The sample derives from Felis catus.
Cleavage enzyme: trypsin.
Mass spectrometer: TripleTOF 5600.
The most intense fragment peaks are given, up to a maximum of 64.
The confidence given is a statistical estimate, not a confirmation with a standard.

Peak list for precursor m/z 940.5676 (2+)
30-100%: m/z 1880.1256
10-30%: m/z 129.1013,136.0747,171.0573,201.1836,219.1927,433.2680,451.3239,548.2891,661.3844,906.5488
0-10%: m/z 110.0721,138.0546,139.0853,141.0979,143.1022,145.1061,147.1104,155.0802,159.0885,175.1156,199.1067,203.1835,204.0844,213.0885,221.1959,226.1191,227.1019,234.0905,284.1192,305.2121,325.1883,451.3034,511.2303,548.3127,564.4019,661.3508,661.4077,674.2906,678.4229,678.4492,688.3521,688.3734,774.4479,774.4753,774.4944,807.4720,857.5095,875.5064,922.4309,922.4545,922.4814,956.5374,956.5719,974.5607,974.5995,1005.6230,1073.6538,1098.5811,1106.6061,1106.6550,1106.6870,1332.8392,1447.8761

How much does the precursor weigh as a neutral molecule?
That works out to 1879.121 Da: (m/z − 1.00728) × 2.

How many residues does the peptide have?
Residue count: 11.

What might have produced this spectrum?
1) [iTRAQ8plex]-QDLLTVVENLK[iTRAQ8plex] 0.99

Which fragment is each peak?
tag ion at 305.2121, b1 at 433.2680, y1 at 451.3239, b2 at 548.2891, y2 at 564.4019, b3 at 661.3844, y3-NH3 at 661.4077, y3 at 678.4492, b4 at 774.4753, y4 at 807.4720, b5-H2O at 857.5095, b5 at 875.5064, y5 at 906.5488, b6-H2O at 956.5719, b6 at 974.5995, y6 at 1005.6230, b7 at 1073.6538, y7 at 1106.6870, y9 at 1332.8392, y10 at 1447.8761, p at 1880.1256

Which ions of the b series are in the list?
b1, b2, b3, b4, b5, b6 and b7.

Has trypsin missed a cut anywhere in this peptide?
No, none.

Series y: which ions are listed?
y1, y2, y3, y4, y5, y6, y7, y9 and y10.